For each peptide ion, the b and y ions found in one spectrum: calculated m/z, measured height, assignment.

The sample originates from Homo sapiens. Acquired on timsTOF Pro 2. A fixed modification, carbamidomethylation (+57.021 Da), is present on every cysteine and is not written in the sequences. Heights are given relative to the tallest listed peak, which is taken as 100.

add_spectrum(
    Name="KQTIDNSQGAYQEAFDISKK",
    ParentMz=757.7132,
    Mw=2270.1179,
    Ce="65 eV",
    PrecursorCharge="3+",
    mz=[257.161, 275.208, 358.208, 362.240, 394.201, 458.230, 469.253, 471.293, 475.324, 486.741, 522.259, 533.282, 586.320, 590.351, 603.791, 678.843, 700.362, 737.419, 786.389, 787.394, 808.456, 915.453, 937.499, 955.450, 972.474, 1043.512, 1063.013, 1065.557, 1206.575, 1228.621, 1299.658, 1356.679, 1534.713, 1800.840],
    rel=[20, 62, 29, 39, 25, 27, 27, 33, 51, 100, 37, 25, 39, 75, 15, 34, 34, 23, 33, 23, 30, 27, 43, 10, 20, 21, 29, 30, 5, 28, 13, 22, 9, 10],
    label=["b2", "y2", "b3", "y3", "b7^2", "b8^2", "y8^2", "b4", "y4", "b9^2", "b10^2", "y9^2", "b5", "y5", "b11^2", "y12^2", "b6", "y6", "y14^2", "b7", "y7", "b8", "y8", "b17^2", "b9", "b10", "b19^2", "y9", "b11", "y10", "y11", "y12", "b14", "y16"]
)

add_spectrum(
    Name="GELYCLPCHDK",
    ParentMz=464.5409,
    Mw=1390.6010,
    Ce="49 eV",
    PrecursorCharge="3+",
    mz=[399.199, 559.229, 656.282, 769.366, 929.397],
    rel=[100, 77, 77, 63, 57],
    label=["y3", "y4", "y5", "y6", "y7"]
)

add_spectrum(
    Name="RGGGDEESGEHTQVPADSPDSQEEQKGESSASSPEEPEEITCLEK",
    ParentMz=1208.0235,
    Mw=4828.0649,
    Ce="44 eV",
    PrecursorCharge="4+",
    mz=[443.200, 549.270, 556.224, 606.747, 650.318, 670.777, 701.285, 720.311, 737.343, 768.837, 804.356, 845.338, 953.912, 974.381, 1111.440, 1118.540, 1212.488, 1248.013, 1312.042, 1376.625, 1439.615, 1510.662, 1560.710, 1607.704, 1647.210, 1647.742, 1678.704, 1695.736, 1718.779, 1892.843],
    rel=[30, 46, 73, 10, 34, 100, 46, 57, 52, 18, 46, 24, 55, 32, 17, 14, 17, 46, 26, 12, 19, 42, 16, 7, 32, 30, 36, 77, 45, 7],
    label=["b5", "y4", "b11^2", "b12^2", "y5", "b13^2", "b7", "b14^2", "y12^2", "b15^2", "b16^2", "b9", "b19^2", "b10", "b11", "y9", "b12", "b24^2", "b25^2", "y11", "b14", "y27^2", "y13", "b16", "y30^2", "y14", "b33^2", "y31^2", "y15", "y17"]
)

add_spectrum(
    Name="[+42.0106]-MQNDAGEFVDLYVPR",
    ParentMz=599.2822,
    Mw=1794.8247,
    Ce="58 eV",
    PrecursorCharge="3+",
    mz=[175.119, 272.172, 302.117, 371.240, 531.187, 534.303, 602.224, 647.388, 762.414, 861.483, 1008.551, 1194.615],
    rel=[48, 52, 24, 50, 28, 66, 25, 25, 100, 23, 22, 22],
    label=["y1", "y2", "b2", "y3", "b4", "y4", "b5", "y5", "y6", "y7", "y8", "y10"]
)

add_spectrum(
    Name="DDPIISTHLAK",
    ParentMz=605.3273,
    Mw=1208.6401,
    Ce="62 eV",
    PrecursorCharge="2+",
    mz=[218.150, 231.061, 328.114, 331.234, 441.198, 468.293, 569.341, 656.373, 769.457, 882.541, 979.594],
    rel=[29, 27, 32, 23, 26, 51, 25, 75, 100, 32, 25],
    label=["y2", "b2", "b3", "y3", "b4", "y4", "y5", "y6", "y7", "y8", "y9"]
)

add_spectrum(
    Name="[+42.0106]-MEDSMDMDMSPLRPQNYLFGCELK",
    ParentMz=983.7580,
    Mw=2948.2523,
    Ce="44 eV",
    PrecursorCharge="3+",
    mz=[147.113, 174.058, 418.128, 505.160, 549.270, 606.292, 684.834, 753.360, 866.444, 867.953, 911.469, 976.990, 1029.507, 1034.503, 1143.550, 1266.573, 1271.609, 1368.662, 1524.763, 1581.605, 1637.847, 1734.900, 1952.972],
    rel=[99, 100, 39, 21, 38, 65, 32, 47, 19, 12, 26, 43, 28, 19, 15, 28, 16, 29, 42, 21, 36, 22, 6],
    label=["y1", "b1", "b3", "b4", "y4", "y5", "y11^2", "y6", "y7", "y14^2", "y15^2", "y16^2", "y8", "y17^2", "y9", "y21^2", "y10", "y11", "y12", "b13", "y13", "y14", "y16"]
)

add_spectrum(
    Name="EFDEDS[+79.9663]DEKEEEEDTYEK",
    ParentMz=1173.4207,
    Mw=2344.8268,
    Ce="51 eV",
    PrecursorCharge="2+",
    mz=[147.113, 392.145, 439.219, 521.188, 540.266, 655.293, 784.336, 913.379, 1042.421, 1171.464, 1299.559, 1304.420, 1428.601, 1433.463, 1543.628, 1710.627],
    rel=[59, 43, 100, 43, 36, 53, 48, 58, 54, 26, 17, 8, 25, 66, 36, 8],
    label=["y1", "b3", "y3", "b4", "y4", "y5", "y6", "y7", "y8", "y9", "y10", "b10", "y11", "b11", "y12", "y13"]
)